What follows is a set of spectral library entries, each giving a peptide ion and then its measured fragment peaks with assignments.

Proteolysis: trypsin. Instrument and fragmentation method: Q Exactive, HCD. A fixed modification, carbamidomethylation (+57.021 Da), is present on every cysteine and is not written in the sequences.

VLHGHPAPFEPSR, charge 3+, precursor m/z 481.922
-----
101.072|327
102.056|766 imm E
104.054|228
110.072|677 imm H
120.081|391 imm F
129.066|237
129.103|778
130.050|187
130.087|302
147.113|388
150.059|278
156.077|509
157.134|395
175.119|401 y1
185.129|205
185.165|262 a2
201.087|193
201.123|211
213.087|187
226.155|223
231.098|228
241.081|250
260.106|438
314.135|262 int. EPS
359.205|329 y3
366.689|542 y6^2+
373.191|248
386.169|199
488.245|204 y4
544.300|425 b5
549.228|220
605.320|250
635.315|307 y5
650.278|543
662.312|210
732.368|1000 y6
777.350|344
848.387|224
900.463|336 y8
958.488|249
-----
Certainty: 99%

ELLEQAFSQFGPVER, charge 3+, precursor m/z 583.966
-----
101.071|103 imm Q
102.056|76 a1
120.081|1000 imm F
129.103|73
130.066|444
130.087|57
136.076|108
147.113|89
159.092|171
170.060|123
175.120|119 y1
177.102|89
197.129|95 int. PV
212.103|47
215.140|165 a2
216.098|82 int. SQ
235.109|50 int. FS
240.098|53 int. EQ-H2O
243.134|147 b2
250.645|115 y4^2+
258.108|47 int. EQ
286.165|82
326.145|124
338.211|69 b3-H2O
397.219|58
403.232|47 y3
425.214|82
474.269|58
500.285|250 y4
557.305|527 y5
571.322|488
613.318|45 b5
656.370|50
666.345|72 b6-H2O
684.354|121 b6
704.373|446 y6
783.515|47
815.415|70 y7-NH3
832.433|74 y7
919.463|140 y8
-----
Certainty: 99%

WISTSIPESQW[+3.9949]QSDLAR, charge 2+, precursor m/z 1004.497
-----
146.728|43
159.092|79 imm W
255.149|39
258.109|57
272.176|262 a2
274.121|31
300.171|111 b2
345.160|36
353.181|27
359.241|54 y3
369.192|89 b3-H2O
371.192|73
387.205|52 b3
470.238|29 b4-H2O
482.277|27
513.264|30
539.261|65 y9-NH3^2+
557.273|92 b5-H2O
575.287|51 b5
642.362|27
652.337|35
660.810|69 y11^2+
670.356|43 b6-H2O
689.359|34 y6
879.427|27 y7
1094.529|57 y9
1097.496|44
1123.510|37
1302.590|27 b11-NH3
1303.595|32 y11-NH3
1320.622|1000 y11
1433.718|56 y12
1434.682|79
1520.731|56 y13
1521.755|50
1522.737|26
1621.776|32 y14
1622.760|36
1708.825|104 y15
1710.789|34
-----
Certainty: 90%